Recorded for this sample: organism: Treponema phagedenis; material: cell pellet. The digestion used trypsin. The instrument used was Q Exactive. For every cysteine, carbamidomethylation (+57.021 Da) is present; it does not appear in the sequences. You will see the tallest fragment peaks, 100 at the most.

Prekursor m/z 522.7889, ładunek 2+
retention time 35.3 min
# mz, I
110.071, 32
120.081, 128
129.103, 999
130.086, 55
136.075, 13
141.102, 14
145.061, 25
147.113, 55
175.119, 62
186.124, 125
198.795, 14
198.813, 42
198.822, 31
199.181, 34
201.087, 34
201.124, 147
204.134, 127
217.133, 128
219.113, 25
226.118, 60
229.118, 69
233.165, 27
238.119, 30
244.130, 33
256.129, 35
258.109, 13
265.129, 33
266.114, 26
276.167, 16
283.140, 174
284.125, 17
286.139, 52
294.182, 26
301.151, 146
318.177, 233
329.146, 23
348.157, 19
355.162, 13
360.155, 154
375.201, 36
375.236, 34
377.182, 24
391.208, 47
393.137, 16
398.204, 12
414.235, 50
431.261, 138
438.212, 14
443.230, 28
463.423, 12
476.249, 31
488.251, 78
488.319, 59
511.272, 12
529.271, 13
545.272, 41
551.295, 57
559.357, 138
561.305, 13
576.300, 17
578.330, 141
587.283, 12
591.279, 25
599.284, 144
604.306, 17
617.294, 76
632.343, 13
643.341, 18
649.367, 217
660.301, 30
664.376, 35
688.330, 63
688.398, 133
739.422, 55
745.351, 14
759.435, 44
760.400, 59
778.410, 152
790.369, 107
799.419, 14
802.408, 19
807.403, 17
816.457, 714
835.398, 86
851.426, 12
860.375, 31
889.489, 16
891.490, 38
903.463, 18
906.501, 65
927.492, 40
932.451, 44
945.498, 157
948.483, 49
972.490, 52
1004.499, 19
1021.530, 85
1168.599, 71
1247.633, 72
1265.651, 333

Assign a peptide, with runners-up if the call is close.
1. VEGAEALVTR, 99%

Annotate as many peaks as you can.
y1	175.119
y2	276.167
y3	375.236
y4	488.319
y5	559.357
y6	688.398
y7	759.435
y8	816.457
y9	945.498
b2	229.118
b3	286.139
y9-H2O	927.492
a2	201.124
int. EGA	258.109
int. GAEA	329.146
Probable co-eluting peptide: DGKPFDKEAFINGK (3+, m/z 522.60): y1 147.113, y2 204.134, b3 301.151, y3 318.177, b4 398.204, y4 431.261, b5 545.272, y5 578.330, y6 649.367, b6 660.301, y7 778.410, y8 906.501, y9 1021.530, y10 1168.599, y11 1265.651